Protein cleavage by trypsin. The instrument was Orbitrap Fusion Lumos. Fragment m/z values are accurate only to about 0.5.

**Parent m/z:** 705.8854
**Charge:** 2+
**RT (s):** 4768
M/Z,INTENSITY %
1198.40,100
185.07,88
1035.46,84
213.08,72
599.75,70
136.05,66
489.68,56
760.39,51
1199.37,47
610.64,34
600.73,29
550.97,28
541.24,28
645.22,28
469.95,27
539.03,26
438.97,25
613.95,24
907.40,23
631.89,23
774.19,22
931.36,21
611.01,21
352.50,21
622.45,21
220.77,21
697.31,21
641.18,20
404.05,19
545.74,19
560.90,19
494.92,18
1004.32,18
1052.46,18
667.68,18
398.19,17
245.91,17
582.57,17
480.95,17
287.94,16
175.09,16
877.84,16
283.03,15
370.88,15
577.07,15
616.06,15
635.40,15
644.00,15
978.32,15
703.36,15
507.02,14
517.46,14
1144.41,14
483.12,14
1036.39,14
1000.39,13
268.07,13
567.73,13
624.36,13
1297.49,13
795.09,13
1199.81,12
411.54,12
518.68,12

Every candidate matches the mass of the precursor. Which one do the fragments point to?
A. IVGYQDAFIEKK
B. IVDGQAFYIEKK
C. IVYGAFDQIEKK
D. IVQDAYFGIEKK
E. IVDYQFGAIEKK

Option C. Matched b and y ions: 9 for A, 6 for B, 13 for C, 6 for D and 7 for E.

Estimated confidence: 99%
Annotation: imm Y (136.05), a2 (185.07), b2 (213.08), y3 (404.05), y8++ (489.68), y10++ (599.75), y5 (645.22), y6 (760.39), y7 (907.40), y8 (978.32), y9 (1035.46), y9 isotope (1036.39), y10 (1198.40), y10 isotope (1199.37), y11 (1297.49)